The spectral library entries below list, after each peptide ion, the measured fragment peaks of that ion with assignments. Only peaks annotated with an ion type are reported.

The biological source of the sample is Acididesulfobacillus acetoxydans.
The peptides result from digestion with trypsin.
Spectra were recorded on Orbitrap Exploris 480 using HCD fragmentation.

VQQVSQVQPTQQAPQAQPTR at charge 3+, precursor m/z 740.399
- 1322.705 (178) "y12"
- 1124.575 (103) "y10"
- 996.523 (174) "y9"
- 897.488 (84) "b8"
- 868.472 (175) "y8"
- 797.430 (1000) "y7"
- 769.424 (122) "b7"
- 670.359 (172) "b6"
- 653.338 (122) "b6-NH3"
- 572.316 (79) "y5"
- 542.291 (97) "b5"
- 526.267 (113) "internal PTQQA"
- 501.281 (84) "y4"
- 399.219 (279) "y7 2+"
- 373.221 (227) "y3"
- 356.196 (250) "b3"
- 228.136 (256) "b2"
- 175.119 (97) "y1"
- 101.071 (101) "imm Q"
Estimated probability: 99%

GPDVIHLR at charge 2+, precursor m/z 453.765
- 752.446 (928) "y6"
- 637.419 (502) "y5"
- 538.349 (1000) "y4"
- 425.261 (860) "y3"
- 369.178 (195) "b4"
- 341.182 (315) "a4"
- 288.207 (176) "y2"
- 270.110 (788) "b3"
- 213.087 (170) "internal PD"
- 175.120 (347) "y1"
- 155.083 (294) "b2"
- 127.087 (689) "a2"
- 110.072 (275) "imm H"
Estimated probability: 99%